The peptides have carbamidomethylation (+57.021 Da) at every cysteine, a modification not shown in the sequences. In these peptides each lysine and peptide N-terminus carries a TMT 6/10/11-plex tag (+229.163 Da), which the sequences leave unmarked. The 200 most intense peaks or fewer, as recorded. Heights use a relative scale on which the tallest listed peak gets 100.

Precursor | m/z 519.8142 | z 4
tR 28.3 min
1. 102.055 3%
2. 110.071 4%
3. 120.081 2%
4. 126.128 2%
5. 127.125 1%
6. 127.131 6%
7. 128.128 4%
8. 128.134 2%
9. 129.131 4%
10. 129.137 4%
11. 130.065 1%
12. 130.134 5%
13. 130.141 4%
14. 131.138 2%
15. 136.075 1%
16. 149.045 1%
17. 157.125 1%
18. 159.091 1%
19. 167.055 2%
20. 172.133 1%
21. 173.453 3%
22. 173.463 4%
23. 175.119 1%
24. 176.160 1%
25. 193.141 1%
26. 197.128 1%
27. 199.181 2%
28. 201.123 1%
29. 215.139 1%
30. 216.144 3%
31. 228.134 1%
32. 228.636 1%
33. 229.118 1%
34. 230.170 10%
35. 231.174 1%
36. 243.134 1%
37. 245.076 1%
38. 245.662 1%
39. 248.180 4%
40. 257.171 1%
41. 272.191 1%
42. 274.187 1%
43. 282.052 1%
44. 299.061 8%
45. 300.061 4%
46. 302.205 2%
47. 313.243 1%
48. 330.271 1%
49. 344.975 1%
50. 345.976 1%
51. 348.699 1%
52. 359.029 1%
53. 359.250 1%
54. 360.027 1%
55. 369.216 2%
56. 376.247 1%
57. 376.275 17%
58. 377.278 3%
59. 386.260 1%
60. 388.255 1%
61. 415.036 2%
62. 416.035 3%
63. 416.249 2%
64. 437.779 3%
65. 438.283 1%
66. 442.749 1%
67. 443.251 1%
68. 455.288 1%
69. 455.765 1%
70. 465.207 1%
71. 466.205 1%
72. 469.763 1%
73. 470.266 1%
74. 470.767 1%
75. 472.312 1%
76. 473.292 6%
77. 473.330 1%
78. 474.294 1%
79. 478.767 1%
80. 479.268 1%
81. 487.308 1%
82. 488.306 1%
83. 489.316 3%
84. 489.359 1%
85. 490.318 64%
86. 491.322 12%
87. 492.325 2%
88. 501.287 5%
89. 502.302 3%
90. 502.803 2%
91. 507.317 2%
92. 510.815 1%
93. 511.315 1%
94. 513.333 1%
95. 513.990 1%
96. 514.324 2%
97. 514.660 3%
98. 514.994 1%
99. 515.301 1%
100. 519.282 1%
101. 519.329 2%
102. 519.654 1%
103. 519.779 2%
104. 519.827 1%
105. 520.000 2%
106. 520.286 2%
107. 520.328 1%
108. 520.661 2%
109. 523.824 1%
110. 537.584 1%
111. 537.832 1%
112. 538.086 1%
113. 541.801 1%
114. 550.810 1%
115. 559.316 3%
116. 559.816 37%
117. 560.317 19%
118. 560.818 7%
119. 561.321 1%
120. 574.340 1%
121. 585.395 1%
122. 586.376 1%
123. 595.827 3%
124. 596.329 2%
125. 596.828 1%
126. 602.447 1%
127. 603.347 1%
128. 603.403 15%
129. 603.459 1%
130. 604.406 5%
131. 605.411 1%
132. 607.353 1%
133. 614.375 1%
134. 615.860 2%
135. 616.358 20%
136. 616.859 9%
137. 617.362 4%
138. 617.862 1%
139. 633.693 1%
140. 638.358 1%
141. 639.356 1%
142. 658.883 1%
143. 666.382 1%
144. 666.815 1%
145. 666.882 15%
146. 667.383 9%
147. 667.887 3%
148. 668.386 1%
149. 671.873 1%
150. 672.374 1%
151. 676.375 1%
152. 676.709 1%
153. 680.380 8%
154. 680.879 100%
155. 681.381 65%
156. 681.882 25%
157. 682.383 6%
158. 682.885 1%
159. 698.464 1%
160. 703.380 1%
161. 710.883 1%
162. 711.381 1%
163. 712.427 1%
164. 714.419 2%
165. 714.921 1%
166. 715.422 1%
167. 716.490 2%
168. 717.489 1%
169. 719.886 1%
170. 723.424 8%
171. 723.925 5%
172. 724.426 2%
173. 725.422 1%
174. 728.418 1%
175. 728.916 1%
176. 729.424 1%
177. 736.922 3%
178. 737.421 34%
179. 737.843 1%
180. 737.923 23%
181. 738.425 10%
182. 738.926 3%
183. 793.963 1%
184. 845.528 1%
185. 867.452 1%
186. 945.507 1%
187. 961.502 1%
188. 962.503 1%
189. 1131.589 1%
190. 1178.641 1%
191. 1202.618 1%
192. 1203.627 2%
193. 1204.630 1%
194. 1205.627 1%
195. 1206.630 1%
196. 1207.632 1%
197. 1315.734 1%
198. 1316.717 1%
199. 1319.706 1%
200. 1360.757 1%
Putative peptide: WTKEDLELINK
Confidence: very high
Not ruled out: none close
Modifications: only the fixed ones | Molecular formula: C87[13C]12H161N18[15N]3O26 | Calculated monoisotopic mass: 2075.2235 Da | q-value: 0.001 | Protein: Mevalonate kinase (MVK, Q03426) | Order not fixed by the main ion series: T2-K3
Peaks accounted for: Imm-E (102.055) | tag reporter (126.128) | tag reporter (127.125) | tag reporter (127.131) | tag reporter (128.128) | tag reporter (128.134) | tag reporter (129.131) | tag reporter (129.137) | tag reporter (130.134) | tag reporter (130.141) | tag reporter (131.138) | Imm-W (159.091) | int DL-CO (201.123) | int LE-CO (215.139) | int IN (228.134) | int DL (229.118) | intact tag (230.170) | intact tag isotope (231.174) | int LE (243.134) | int ED (245.076) | y2++ (245.662) | y3++ (302.205) | y1-NH3 (359.250) | y1 (376.275) | y1 isotope (377.278) | a1 (388.255) | b1 (416.249) | b3++ (437.779) | b3++ isotope (438.283) | y2-H2O (472.312) | y2-NH3 (473.292) | y2-NH3 isotope (474.294) | int KE (487.308) | y2 (490.318) | y2 isotope (491.322) | y2 2nd isotope (492.325) | b4++ (502.302) | b4++ isotope (502.803) | b5-H2O++ (550.810) | b5++ (559.816) | b5++ isotope (560.317) | b5++ 2nd isotope (560.818) | b5++ 3rd isotope (561.321) | y3-H2O (585.395) | y3-NH3 (586.376) | y3 (603.403) | y3 isotope (604.406) | y3 2nd isotope (605.411) | b6-H2O++ (607.353) | b6++ (616.358) | b6++ isotope (616.859) | b6++ 2nd isotope (617.362) | b6++ 3rd isotope (617.862) | b7-H2O++ (671.873) | b7-H2O++ isotope (672.374) | b7++ (680.879) | b7++ isotope (681.381) | b7++ 2nd isotope (681.882) | b7++ 3rd isotope (682.383) | int TKED (703.380) | int KEDL (715.422) | y4 (716.490) | y4 isotope (717.489) | b8-H2O++ (728.418) | b8-H2O++ isotope (728.916) | b8-H2O++ 2nd isotope (729.424) | b8++ (737.421) | b8++ isotope (737.923) | b8++ 2nd isotope (738.425) | b8++ 3rd isotope (738.926) | b9++ (793.963) | y5 (845.528) | b7 (1360.757)

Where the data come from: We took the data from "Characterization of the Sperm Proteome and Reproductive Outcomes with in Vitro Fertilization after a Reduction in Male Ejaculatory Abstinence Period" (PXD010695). The origin of the sample is Homo sapiens. Experimental condition: material: sperm from semen; clinical group: normal. The peptides come from proteins digested with trypsin. The mass spectrometer used was Orbitrap Fusion, with HCD as the fragmentation method.